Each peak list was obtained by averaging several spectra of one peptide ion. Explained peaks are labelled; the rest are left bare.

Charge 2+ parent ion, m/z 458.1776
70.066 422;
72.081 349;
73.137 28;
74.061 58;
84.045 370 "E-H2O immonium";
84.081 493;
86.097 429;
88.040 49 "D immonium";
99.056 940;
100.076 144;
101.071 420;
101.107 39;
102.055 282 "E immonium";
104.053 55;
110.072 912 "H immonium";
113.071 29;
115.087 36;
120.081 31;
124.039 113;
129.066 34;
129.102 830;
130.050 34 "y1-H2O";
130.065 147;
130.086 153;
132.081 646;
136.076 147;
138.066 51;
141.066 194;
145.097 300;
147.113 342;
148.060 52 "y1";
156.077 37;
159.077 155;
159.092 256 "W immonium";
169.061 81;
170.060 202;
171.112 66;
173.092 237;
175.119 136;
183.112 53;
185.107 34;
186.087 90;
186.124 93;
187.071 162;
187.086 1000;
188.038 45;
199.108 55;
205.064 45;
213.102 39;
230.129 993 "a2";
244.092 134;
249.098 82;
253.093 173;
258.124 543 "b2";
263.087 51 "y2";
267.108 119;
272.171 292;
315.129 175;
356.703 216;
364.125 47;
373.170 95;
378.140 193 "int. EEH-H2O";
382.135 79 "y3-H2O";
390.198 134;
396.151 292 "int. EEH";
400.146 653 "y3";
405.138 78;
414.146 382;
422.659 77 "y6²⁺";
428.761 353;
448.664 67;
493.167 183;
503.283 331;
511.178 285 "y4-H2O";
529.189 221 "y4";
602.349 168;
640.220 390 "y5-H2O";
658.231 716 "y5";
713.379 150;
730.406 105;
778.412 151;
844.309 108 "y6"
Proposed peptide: AWEEHDE (confidence 99%)
Molecular formula: C39H50N10O16
Calculated monoisotopic mass: 914.3406 Da
Share of listed intensity explained: 35%
Cleavages seen: 6 of 6
Protein: Glycerol kinase (glpK, P0A6F3)
Position in protein: 496-502
Residues the ladder does not order: none

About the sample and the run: The sample was obtained from Escherichia coli. The method of fragmentation was HCD.